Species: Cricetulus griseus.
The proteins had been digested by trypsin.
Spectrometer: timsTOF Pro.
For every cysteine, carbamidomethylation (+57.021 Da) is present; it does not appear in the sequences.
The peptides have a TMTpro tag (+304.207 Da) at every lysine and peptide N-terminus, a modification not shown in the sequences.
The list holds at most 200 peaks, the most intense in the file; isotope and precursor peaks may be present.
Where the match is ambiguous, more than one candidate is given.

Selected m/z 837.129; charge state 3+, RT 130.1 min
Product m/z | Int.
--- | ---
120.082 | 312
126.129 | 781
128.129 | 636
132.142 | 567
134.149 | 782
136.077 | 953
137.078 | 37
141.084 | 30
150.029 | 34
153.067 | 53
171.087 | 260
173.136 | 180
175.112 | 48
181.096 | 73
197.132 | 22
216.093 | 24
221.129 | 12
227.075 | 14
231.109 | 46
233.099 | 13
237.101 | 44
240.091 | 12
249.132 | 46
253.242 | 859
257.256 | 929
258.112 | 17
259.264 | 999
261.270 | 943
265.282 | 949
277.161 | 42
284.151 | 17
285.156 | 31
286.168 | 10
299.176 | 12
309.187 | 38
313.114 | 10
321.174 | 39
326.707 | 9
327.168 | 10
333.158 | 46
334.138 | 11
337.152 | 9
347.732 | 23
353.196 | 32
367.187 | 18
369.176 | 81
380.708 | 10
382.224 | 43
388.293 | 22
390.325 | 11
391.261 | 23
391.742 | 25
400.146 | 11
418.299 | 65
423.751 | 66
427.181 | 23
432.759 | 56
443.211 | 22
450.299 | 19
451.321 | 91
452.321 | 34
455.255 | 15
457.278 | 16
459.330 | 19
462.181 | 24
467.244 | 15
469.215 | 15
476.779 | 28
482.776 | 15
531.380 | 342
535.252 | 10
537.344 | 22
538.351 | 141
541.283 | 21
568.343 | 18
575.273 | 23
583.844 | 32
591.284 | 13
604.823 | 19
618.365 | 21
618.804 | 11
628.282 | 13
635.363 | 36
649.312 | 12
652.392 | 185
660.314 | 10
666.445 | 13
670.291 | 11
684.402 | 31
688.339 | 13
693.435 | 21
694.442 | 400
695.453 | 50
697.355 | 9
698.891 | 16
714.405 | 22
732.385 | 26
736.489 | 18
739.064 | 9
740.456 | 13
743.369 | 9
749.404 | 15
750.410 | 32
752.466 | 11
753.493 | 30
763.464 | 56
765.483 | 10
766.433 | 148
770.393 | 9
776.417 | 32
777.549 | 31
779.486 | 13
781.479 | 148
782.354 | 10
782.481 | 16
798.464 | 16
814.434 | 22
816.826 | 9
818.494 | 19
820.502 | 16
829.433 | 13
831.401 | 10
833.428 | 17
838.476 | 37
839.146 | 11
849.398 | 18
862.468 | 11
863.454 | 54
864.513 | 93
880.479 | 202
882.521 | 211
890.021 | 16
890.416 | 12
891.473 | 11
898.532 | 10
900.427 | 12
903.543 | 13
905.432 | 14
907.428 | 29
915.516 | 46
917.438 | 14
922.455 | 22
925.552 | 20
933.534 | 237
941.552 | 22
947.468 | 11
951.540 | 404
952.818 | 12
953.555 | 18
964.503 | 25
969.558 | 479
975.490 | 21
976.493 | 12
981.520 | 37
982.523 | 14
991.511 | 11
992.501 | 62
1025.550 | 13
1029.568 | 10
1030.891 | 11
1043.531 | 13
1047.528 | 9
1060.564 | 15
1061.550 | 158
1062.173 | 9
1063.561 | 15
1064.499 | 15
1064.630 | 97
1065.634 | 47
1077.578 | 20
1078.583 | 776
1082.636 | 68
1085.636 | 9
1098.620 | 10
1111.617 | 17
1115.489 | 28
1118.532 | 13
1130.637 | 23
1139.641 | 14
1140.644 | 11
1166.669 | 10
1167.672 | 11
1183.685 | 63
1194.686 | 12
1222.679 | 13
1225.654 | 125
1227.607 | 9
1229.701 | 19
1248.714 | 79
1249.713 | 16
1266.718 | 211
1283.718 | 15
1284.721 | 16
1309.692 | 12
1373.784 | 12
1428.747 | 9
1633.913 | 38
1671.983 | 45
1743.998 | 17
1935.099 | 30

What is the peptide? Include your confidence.
LIYSTSLTTFPTNNNSK, probability 0.99

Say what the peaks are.
136.077 -> imm(Y), 134.149 -> reporter, 126.129 -> reporter, 1078.583 -> y7, 128.129 -> reporter, 132.142 -> reporter, 969.558 -> b6, 951.540 -> b6-18, 694.442 -> b3, 531.380 -> b2, 120.082 -> imm(F), 1266.718 -> b9-18, 882.521 -> b5, 880.479 -> y5, 652.392 -> y3, 1061.550 -> y7-17, 766.433 -> y4, 781.479 -> b4, 538.351 -> y2, 1225.654 -> y8, 1064.630 -> b7-18, 864.513 -> b5-18, 451.321 -> y1, 1082.636 -> b7, 418.299 -> b1, 1183.685 -> b8, 763.464 -> b4-18, 863.454 -> y5-17, 1065.634 -> b7-18 13C, 981.520 -> y6, 635.363 -> y3-17, 452.321 -> y1 13C, 964.503 -> y6-17, 814.434 -> y12^2, 604.823 -> y8-17^2, 782.481 -> b4 13C, 1284.721 -> b9, 749.404 -> y4-17, 1060.564 -> y7-18, 982.523 -> y6 13C, 666.445 -> a3, 1309.692 -> y9-17, 862.468 -> y5-18

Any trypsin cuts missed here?
No site was missed.

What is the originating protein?
NADH-ubiquinone oxidoreductase chain 2 (NADH2, Q27PQ4), residues 296 to 312.

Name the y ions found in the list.
y1, y2, y3, y4, y5, y6, y7, y8 and y12.

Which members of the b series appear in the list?
b1, b2, b3, b4, b5, b6, b7, b8 and b9.